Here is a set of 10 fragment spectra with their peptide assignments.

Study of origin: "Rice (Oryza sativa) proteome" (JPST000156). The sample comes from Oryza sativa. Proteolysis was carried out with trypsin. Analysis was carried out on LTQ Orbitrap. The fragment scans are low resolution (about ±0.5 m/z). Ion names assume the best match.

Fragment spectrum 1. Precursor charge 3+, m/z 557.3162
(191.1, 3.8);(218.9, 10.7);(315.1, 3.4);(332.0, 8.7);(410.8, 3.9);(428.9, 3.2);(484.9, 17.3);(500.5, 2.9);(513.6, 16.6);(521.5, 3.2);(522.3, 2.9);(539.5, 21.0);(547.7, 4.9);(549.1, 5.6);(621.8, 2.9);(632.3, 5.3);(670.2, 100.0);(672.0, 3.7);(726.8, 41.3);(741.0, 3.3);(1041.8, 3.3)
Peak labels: 1041.8 y9; 521.5 y9++; 621.8 y11++; 670.2 y12++; 726.8 y13++; 484.9 y13+++; 218.9 b2; 332.0 b3; 500.5 b5; 191.1 a2
Peptide: SMLPAEPIAVWTVKK
Probability correct: 0.90
Competing matches: none

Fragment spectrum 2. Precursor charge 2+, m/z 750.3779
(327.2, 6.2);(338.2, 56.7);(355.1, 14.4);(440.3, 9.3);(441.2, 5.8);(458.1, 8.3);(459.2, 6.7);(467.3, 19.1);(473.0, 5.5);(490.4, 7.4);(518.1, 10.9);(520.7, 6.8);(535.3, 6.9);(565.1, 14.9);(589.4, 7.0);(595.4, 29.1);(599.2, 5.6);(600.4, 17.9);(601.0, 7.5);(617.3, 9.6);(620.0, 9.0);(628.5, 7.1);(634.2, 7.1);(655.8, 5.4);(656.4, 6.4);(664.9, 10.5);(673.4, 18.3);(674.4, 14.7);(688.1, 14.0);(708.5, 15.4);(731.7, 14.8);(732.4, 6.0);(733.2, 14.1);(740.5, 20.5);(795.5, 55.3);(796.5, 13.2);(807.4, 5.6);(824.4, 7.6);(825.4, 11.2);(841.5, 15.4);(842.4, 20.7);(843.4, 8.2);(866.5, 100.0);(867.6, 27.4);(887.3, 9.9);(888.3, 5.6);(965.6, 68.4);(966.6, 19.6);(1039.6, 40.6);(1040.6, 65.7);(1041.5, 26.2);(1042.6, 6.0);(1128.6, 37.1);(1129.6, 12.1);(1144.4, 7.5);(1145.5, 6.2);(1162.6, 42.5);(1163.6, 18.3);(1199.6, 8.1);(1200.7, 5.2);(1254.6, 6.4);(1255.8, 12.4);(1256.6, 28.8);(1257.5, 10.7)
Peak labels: 338.2 y2; 467.3 y3; 595.4 y4; 708.5 y5; 795.5 y6; 866.5 y7; 965.6 y8; 1128.6 y9; 565.1 y9++; 1199.6 y10; 600.4 y10++; 664.9 y11++; 535.3 b5; 634.2 b6; 1162.6 b11; 617.3 b6-NH3; 796.5 y6 13C; 867.6 y7 13C; 966.6 y8 13C; 1129.6 y9 13C; 1163.6 b11 13C; 1200.7 y10 13C
Peptide: GNEAYVASIKEYR
Probability correct: 0.99
Competing matches: none

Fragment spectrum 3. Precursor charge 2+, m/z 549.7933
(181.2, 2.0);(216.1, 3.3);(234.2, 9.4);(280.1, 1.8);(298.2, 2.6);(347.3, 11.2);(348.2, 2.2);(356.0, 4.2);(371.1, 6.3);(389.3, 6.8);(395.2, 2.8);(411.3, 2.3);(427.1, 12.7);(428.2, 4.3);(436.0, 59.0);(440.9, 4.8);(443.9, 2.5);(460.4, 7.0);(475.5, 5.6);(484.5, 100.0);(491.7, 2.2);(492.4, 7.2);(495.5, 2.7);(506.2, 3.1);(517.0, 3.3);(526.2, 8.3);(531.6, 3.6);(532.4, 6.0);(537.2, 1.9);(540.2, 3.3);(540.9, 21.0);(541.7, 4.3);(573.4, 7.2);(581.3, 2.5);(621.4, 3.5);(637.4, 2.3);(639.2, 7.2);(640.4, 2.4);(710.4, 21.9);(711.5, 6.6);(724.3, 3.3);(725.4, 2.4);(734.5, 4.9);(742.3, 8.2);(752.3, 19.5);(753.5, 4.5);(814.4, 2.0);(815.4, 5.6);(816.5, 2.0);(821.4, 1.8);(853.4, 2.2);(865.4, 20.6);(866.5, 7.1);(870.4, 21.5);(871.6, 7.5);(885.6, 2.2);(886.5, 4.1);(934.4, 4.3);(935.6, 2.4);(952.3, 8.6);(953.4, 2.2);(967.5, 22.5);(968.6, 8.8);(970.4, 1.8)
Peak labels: 234.2 y2; 347.3 y3; 460.4 y4; 573.4 y5; 710.4 y6; 870.4 y7; 436.0 y7++; 967.5 y8; 484.5 y8++; 526.2 b4; 639.2 b5; 752.3 b6; 865.4 b7; 216.1 y2-H2O; 853.4 y7-NH3; 371.1 b3-H2O; 934.4 b8-H2O; 724.3 a6; 540.9 precursor-H2O++; 640.4 b5 13C; 711.5 y6 13C; 753.5 b6 13C; 866.5 b7 13C; 871.6 y7 13C; 935.6 b8-H2O 13C; 968.6 y8 13C
Peptide: MPC[Carbamidomethyl]HLILSK
Probability correct: 0.99
Competing matches: none

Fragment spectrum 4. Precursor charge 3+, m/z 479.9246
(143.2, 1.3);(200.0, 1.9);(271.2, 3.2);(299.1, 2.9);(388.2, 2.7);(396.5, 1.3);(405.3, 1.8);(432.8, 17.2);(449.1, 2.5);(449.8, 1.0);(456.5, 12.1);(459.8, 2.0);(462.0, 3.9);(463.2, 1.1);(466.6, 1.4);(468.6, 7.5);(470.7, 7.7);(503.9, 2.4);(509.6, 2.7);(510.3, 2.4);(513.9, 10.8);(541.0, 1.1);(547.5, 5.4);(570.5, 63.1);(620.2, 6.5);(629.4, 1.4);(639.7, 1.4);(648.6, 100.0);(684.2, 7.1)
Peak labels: 388.2 y3; 449.1 y7++; 513.9 y8++; 570.5 y9++; 620.2 y10++; 648.6 y11++; 432.8 y11+++; 456.5 y12+++; 299.1 b4
Peptide: AAGVLENHEEGRR
Probability correct: 0.99
Competing matches: none

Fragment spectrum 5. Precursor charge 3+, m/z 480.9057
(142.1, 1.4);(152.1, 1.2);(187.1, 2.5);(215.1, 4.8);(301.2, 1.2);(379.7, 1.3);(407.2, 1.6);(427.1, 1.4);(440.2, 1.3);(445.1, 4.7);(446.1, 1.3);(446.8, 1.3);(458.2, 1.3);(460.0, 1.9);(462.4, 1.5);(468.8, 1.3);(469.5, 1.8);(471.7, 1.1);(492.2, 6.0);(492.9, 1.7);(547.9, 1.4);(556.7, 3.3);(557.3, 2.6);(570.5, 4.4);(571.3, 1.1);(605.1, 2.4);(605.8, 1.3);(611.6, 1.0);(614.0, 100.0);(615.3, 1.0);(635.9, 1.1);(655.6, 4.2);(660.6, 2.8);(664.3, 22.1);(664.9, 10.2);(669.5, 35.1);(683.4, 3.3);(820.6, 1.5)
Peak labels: 570.5 y4; 683.4 y5; 492.2 y7++; 556.7 y8++; 614.0 y9++; 664.3 y10++; 215.1 b2; 605.1 y9-H2O++; 655.6 y10-H2O++; 571.3 y4 13C
Peptide: LTNEYHIYMTR
Probability correct: 0.99
Competing matches: none

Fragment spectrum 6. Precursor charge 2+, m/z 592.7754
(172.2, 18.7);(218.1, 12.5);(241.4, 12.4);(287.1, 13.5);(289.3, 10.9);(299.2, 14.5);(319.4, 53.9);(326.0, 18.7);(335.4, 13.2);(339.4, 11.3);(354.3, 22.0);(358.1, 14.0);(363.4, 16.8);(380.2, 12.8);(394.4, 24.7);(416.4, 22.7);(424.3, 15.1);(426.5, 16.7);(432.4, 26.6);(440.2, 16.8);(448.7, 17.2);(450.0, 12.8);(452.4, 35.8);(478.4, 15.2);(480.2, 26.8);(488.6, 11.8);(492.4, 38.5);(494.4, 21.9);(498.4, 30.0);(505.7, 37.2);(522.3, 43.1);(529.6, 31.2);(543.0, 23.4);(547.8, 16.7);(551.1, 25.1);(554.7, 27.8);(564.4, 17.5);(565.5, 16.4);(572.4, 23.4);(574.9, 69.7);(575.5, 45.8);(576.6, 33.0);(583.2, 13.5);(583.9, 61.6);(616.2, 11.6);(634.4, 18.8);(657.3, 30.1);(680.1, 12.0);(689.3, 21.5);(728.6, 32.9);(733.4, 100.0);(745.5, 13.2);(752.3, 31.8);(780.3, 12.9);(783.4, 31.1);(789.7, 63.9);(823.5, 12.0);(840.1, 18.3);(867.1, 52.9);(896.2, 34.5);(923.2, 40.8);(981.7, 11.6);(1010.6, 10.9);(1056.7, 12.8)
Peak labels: 319.4 y3; 432.4 y4; 634.4 y6; 733.4 y7; 896.2 y8; 448.7 y8++; 1010.6 y10; 505.7 y10++; 289.3 b4; 452.4 b5; 551.1 b6; 923.2 b10; 424.3 a5; 583.9 precursor-H2O++
Peptide: SSGGYVDSLGDK
Probability correct: 0.98
Competing matches: none

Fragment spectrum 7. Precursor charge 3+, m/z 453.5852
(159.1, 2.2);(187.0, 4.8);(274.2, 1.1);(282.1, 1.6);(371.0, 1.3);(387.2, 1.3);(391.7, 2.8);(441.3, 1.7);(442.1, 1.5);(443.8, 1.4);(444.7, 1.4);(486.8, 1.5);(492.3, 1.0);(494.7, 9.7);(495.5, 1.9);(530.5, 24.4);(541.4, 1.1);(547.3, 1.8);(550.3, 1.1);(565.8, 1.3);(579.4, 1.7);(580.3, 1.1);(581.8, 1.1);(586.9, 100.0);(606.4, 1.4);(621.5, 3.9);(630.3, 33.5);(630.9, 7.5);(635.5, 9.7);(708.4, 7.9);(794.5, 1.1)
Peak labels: 494.7 y8++; 530.5 y9++; 586.9 y10++; 391.7 y10+++; 630.3 y11++; 187.0 b2; 621.5 y11-H2O++; 159.1 a2
Peptide: VSLAGHDEYIVR
Probability correct: 0.99
Competing matches: none

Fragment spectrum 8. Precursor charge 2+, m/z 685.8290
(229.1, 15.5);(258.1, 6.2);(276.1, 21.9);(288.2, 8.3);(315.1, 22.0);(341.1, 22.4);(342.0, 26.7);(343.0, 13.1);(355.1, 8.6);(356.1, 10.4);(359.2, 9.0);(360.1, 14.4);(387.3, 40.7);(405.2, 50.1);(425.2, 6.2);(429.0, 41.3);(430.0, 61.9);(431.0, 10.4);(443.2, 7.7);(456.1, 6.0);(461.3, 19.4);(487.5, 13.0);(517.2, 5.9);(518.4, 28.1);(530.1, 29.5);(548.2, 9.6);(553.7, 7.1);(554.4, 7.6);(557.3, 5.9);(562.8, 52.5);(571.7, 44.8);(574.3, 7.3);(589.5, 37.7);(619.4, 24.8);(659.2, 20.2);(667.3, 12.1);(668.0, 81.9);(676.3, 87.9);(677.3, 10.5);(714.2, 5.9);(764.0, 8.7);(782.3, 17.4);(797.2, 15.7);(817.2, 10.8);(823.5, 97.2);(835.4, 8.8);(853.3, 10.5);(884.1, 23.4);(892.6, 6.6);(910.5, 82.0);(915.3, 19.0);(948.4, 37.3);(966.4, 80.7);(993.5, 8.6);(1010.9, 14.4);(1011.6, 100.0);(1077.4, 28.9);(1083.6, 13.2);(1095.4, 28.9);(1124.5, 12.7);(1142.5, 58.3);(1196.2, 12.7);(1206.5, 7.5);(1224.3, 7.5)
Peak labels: 276.1 y2; 405.2 y3; 518.4 y4; 589.5 y5; 676.3 y6; 823.5 y7; 910.5 y8; 456.1 y8++; 1011.6 y9; 1142.5 y10; 571.7 y10++; 229.1 b2; 360.1 b3; 461.3 b4; 548.2 b5; 782.3 b7; 853.3 b8; 966.4 b9; 1095.4 b10; 1224.3 b11; 258.1 y2-H2O; 892.6 y8-H2O; 993.5 y9-H2O; 1124.5 y10-H2O; 342.0 b3-H2O; 443.2 b4-H2O; 530.1 b5-H2O; 835.4 b8-H2O; 948.4 b9-H2O; 1077.4 b10-H2O; 1206.5 b11-H2O; 677.3 y6 13C
Peptide: DLMTSFSALEEK
Probability correct: 0.99
Competing matches: none

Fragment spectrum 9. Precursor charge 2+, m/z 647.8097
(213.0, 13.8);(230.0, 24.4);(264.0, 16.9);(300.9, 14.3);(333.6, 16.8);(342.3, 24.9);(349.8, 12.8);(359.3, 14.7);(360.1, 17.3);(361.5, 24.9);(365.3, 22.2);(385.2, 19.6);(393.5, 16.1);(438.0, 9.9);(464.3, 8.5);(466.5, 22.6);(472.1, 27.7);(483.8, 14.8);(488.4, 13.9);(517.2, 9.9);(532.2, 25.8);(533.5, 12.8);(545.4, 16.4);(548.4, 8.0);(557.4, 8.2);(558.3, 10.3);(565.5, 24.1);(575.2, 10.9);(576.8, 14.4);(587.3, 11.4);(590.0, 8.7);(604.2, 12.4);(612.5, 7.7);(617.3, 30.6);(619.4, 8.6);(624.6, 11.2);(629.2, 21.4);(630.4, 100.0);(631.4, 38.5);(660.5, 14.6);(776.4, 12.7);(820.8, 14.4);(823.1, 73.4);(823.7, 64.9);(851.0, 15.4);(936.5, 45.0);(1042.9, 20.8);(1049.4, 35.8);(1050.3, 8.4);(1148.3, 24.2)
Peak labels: 545.4 y5; 660.5 y6; 823.1 y7; 936.5 y8; 533.5 y9++; 230.0 b2; 359.3 b3; 472.1 b4; 1049.4 b9; 1148.3 b10; 213.0 b2-NH3; 617.3 b5-H2O; 1050.3 b9 13C
Peptide: NDEIYDAIDVK
Probability correct: 0.99
Competing matches: none

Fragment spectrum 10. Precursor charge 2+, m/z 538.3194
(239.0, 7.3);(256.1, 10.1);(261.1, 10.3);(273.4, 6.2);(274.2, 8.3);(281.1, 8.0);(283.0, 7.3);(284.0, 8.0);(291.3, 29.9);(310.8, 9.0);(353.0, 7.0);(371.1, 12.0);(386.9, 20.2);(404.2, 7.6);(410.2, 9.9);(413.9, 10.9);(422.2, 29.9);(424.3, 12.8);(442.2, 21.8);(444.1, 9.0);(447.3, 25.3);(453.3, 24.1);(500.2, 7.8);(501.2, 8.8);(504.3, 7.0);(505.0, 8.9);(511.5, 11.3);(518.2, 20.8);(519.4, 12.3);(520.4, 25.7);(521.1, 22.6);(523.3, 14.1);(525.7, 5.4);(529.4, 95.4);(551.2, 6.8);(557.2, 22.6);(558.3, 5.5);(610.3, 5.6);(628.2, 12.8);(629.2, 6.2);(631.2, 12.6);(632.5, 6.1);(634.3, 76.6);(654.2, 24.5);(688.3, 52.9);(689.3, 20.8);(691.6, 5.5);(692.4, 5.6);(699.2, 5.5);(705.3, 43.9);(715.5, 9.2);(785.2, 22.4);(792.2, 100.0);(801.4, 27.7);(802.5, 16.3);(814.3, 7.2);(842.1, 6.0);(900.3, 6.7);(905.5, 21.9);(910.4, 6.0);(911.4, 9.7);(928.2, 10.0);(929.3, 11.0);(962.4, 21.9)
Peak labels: 291.3 y3; 422.2 y4; 634.3 y6; 705.3 y7; 792.2 y8; 905.5 y9; 453.3 y9++; 962.4 y10; 284.0 b3; 371.1 b4; 442.2 b5; 654.2 b7; 785.2 b8; 929.3 b10; 404.2 y4-H2O; 518.2 y5-NH3; 688.3 y7-NH3; 424.3 b5-H2O; 523.3 b6-H2O; 911.4 b10-H2O; 256.1 a3; 814.3 a9; 529.4 precursor-H2O++; 689.3 y7-NH3 13C
Peptide: LGLSAVIMGSK
Probability correct: 0.99
Competing matches: none